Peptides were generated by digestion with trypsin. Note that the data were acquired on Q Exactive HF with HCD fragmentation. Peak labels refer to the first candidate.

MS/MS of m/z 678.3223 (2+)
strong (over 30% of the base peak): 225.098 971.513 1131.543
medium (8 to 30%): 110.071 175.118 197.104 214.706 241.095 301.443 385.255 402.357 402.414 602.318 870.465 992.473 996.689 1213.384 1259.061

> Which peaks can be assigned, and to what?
{"175.118": "y1 +R", "385.255": "y3 +PL", "870.465": "y7", "971.513": "y8 +T", "1131.543": "y9 +C(+57.02)", "225.098": "b2 +SH", "197.104": "a2", "110.071": "imm. H"}

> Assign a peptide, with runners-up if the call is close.
* SHC(+57.02)TLENEPLR: 99%

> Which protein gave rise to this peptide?
C-type lectin domain family 14 member A (CLEC14A, F1SHL0), residues 101 to 111 (other genes whose proteins hold it: 2).

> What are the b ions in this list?
b2.

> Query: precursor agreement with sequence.
The error is +0.1 ppm, given a calculated m/z of 678.3223.